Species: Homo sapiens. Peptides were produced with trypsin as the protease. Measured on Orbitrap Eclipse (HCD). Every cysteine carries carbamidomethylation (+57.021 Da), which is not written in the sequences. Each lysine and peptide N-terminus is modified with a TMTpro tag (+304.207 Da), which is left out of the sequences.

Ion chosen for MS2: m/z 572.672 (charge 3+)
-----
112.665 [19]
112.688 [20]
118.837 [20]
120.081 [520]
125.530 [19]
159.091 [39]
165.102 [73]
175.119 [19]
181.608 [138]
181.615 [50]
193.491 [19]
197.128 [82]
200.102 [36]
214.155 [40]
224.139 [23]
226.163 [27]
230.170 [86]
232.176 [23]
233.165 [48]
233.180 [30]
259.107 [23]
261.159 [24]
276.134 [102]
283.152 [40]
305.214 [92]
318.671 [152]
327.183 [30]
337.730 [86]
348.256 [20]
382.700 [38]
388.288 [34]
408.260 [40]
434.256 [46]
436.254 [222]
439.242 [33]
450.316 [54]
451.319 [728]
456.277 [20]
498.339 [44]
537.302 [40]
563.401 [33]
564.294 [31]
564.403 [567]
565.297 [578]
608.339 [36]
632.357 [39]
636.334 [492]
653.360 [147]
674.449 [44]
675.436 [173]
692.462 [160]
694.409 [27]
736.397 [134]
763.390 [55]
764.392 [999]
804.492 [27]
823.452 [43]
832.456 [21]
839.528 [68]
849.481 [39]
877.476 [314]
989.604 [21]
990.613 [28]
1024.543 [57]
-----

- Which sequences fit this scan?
  MEAQLFQLK (high, 99%)

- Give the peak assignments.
  120.081	immonium F
200.102	internal-AQ
226.163	y(1)(2+)
233.165	internal-LF-CO
261.159	internal-LF
276.134	internal-FQ
305.214	tag ion
408.260	a(1)
436.254	b(1)
451.319	y(1)
537.302	a(2)
564.403	y(2)
565.297	b(2)
608.339	a(3)
636.334	b(3)
674.449	y(3)-H2O
675.436	y(3)-NH3
692.462	y(3)
736.397	a(4)
764.392	b(4)
839.528	y(4)
849.481	a(5)
877.476	b(5)
1024.543	b(6)

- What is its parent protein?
  GRIP and coiled-coil domain-containing protein 2 (GCC2, Q8IWJ2), residues 1468 to 1476.

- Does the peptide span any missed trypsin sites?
  It has none.